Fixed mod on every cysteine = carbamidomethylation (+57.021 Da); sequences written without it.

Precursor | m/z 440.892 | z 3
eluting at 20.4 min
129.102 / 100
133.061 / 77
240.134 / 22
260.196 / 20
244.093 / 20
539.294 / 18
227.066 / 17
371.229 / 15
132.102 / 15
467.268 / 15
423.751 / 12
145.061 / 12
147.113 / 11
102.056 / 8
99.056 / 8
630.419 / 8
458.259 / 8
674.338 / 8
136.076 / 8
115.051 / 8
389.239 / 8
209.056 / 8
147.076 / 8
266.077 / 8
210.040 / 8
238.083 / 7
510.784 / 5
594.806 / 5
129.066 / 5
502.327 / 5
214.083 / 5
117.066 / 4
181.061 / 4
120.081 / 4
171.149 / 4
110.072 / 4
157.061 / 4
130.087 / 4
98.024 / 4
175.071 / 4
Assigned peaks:
y1 132.102
y2 260.196
y3 389.239
y4 502.327
y5 630.419
y7^2+ 423.751
y8^2+ 467.268
y9^2+ 510.784
y10^2+ 539.294
b2 244.093
y6-H2O^2+ 371.229
y8-H2O^2+ 458.259
y11-NH3^2+ 594.806
b2-NH3 227.066
imm(E) 102.056
First choice: DQGSSSEKIQ[Deamidated]KL - 99%
Mods: deamidation on Q10; Elemental formula: C54H93N15O23; Protein: Chymotrypsinogen A (P00766); Protein's organism: Bos taurus; Order not fixed by the main ion series: D1-Q2, S6-E7

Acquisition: The sample originates from Mus musculus. Proteolysis: chymotrypsin. Acquired on Q Exactive.